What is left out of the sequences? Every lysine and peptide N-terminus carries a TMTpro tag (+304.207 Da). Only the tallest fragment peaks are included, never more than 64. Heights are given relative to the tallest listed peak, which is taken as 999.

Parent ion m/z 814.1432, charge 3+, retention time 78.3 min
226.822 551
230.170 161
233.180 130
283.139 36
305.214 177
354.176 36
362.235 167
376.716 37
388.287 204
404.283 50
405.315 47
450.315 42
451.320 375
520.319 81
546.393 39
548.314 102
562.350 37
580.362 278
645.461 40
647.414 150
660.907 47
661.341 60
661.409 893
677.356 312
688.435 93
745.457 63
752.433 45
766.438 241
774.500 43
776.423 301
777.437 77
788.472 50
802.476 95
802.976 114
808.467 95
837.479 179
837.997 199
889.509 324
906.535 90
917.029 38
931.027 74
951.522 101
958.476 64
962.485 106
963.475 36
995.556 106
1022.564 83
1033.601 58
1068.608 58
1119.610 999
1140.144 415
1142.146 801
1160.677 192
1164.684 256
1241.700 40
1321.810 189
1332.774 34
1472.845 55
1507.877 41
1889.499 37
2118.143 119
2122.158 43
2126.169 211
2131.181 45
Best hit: GWEVLKPANAWEK, probability 99%
Modified residues: only the fixed ones | Formula: C96[13C]21H181N21[15N]6O28 | Share of listed intensity explained: 56% | Bond coverage: 12 of 12 | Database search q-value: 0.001 | Protein match: Uncharacterized protein (Bd3355, Q6MI24) | Location: 27-39 | Cleavage: one end was not made by the enzyme | Residues whose order the peaks leave open: none
Fragment ions: 1119.610: y7 | 661.409: b6²⁺ | 451.320: y1 | 889.509: b5 | 677.356: b3 | 776.423: b4 | 580.362: y2 | 766.438: y3 | 837.997: b10²⁺ | 1321.810: b6 | 837.479: y4 | 305.214: cleaved tag | 362.235: b1 | 802.976: b9²⁺+i | 995.556: b12²⁺ | 548.314: b2 | 951.522: y5 | 802.476: b9²⁺ | 808.467: prec-NH3³⁺ | 1022.564: y6 | 520.319: a2 | 931.027: b11²⁺ | 745.457: b8²⁺ | 774.500: internal EVLK | 645.461: internal VLK | 546.393: internal LK | 562.350: y2-H2O | 283.139: internal PAN | 354.176: internal PANA

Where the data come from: The protease used was trypsin. Acquisition was done on Orbitrap Fusion Lumos.